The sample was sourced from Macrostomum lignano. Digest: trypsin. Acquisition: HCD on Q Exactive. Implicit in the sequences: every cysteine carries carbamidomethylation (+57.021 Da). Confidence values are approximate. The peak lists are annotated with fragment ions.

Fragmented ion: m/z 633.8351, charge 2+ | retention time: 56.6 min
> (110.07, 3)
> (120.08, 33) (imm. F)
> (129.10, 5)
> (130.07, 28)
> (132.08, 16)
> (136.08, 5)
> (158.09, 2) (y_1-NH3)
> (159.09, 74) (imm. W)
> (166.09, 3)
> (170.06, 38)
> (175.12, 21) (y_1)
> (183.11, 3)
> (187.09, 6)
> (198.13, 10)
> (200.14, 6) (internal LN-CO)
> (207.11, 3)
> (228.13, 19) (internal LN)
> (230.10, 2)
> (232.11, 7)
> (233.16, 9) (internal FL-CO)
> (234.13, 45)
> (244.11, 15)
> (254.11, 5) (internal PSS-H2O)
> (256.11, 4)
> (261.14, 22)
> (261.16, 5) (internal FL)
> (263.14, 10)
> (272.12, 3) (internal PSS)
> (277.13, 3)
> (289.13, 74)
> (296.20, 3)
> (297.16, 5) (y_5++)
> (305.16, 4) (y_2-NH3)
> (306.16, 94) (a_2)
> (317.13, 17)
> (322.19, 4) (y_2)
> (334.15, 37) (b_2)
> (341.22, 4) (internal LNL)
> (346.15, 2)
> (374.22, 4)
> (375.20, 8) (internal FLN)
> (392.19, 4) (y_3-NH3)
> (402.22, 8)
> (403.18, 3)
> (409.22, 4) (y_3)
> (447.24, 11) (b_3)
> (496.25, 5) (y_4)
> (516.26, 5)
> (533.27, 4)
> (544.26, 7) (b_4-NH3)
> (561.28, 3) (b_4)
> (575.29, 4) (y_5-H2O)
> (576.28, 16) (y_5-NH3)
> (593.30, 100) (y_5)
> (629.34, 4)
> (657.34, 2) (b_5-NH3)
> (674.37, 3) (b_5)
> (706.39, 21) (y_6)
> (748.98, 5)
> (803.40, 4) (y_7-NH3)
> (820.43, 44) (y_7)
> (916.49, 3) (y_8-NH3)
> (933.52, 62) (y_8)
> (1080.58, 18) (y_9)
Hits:
1. WFLNLPSSFR (0.99)
Modified residues: none; Calculated monoisotopic mass: 1265.6557 Da; Mass error: -0.0 ppm; Matched intensity: 64%; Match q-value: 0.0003; Precursor neutral mass: 1265.656 Da; Residues whose order the peaks leave open: none